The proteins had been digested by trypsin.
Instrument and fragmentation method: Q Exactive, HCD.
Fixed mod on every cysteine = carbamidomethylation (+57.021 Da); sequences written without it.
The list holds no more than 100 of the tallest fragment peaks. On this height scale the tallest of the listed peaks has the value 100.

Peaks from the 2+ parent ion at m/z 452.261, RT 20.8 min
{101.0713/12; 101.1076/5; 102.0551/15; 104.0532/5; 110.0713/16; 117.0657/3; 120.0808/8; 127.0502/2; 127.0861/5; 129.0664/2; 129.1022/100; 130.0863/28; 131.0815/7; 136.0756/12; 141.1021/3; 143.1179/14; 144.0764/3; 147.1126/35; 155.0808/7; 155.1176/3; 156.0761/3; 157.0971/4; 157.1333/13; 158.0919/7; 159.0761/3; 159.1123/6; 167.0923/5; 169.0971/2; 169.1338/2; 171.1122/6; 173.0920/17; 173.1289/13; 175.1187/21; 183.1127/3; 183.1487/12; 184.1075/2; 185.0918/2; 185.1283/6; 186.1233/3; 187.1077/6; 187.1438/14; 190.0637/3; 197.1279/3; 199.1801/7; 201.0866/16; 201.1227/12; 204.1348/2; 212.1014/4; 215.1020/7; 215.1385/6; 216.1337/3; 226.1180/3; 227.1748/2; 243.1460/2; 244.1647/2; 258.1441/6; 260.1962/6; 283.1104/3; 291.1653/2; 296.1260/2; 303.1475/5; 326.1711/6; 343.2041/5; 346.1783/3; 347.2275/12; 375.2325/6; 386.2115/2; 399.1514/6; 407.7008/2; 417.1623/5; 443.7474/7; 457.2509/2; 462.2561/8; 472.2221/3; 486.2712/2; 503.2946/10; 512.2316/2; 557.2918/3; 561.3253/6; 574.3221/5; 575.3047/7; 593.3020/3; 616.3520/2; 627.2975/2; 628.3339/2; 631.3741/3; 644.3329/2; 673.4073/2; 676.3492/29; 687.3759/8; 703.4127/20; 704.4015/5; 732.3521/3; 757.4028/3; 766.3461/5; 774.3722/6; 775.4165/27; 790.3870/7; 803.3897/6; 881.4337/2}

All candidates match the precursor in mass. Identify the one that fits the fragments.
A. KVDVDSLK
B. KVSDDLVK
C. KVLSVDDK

A
Count of matched b and y ions: 10 for A, 4 for B and 4 for C.

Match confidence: near certain
What each peak is: {"101.1076": "a1", "129.1022": "y1-H2O", "130.0863": "y1-NH3", "147.1126": "y1", "260.1962": "y2", "326.1711": "b3-NH3", "347.2275": "y3", "417.1623": "internal-DVDS", "443.7474": "precursor-NH3++", "462.2561": "y4", "557.2918": "b5", "561.3253": "y5", "627.2975": "b6-NH3", "644.3329": "b6", "676.3492": "y6", "757.4028": "b7", "775.4165": "y7"}